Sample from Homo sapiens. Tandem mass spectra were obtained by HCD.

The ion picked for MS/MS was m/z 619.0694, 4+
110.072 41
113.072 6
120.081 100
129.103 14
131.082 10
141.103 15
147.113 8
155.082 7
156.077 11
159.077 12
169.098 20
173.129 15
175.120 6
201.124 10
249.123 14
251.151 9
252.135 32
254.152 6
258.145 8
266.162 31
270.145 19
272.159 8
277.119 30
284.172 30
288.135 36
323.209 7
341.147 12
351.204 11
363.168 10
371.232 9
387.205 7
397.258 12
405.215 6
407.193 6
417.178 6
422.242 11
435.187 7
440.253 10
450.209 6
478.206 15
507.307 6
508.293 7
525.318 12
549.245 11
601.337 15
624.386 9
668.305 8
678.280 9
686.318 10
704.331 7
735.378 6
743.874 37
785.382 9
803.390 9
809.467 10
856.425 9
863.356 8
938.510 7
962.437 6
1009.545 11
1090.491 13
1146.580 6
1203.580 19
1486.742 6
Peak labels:
m/z 147.113: y1 +K
m/z 284.172: y2 +H
m/z 397.258: y3 +I
m/z 525.318: y4 +Q
m/z 624.386: y5 +V
m/z 809.467: y7 +NA
m/z 938.510: y8 +E
m/z 1009.545: y9 +A
m/z 1486.742: y14
m/z 743.874: y14++
m/z 159.077: b2 +GT
m/z 435.187: b4 +FE
m/z 704.331: b7 +PAT
m/z 803.390: b8 +V
m/z 129.103: y1-H2O
m/z 266.162: y2-H2O
m/z 507.307: y4-H2O
m/z 508.293: y4-NH3
m/z 288.135: b3-H2O
m/z 417.178: b4-H2O
m/z 686.318: b7-H2O
m/z 785.382: b8-H2O
m/z 856.425: b9-H2O
m/z 131.082: a2
m/z 407.193: a4
m/z 141.103: internal PA-CO
m/z 155.082: internal PG
m/z 169.098: internal PA
m/z 173.129: internal TV-CO
m/z 201.124: internal TV
m/z 249.123: internal TF
m/z 251.151: internal IH
m/z 252.135: internal PAT-H2O
m/z 254.152: internal ATV-H2O
m/z 270.145: internal PAT
m/z 272.159: internal ATV
m/z 277.119: internal FE
m/z 341.147: internal PGGE
m/z 440.253: internal PATVA
m/z 478.206: internal PGGEH
m/z 549.245: internal PGGEHA
m/z 110.072: imm. H
m/z 120.081: imm. F
ID: GTFEPATVALPGGEHAENAVQIHK (almost certain)
Mods: none; Elemental formula: C109H169N31O35; Matched intensity: 79%; Bonds covered: 13 of 23; Source protein: Leucine-rich repeat transmembrane neuronal protein 1 (LRRTM1, Q86UE6); Precursor neutral mass: 2472.248 Da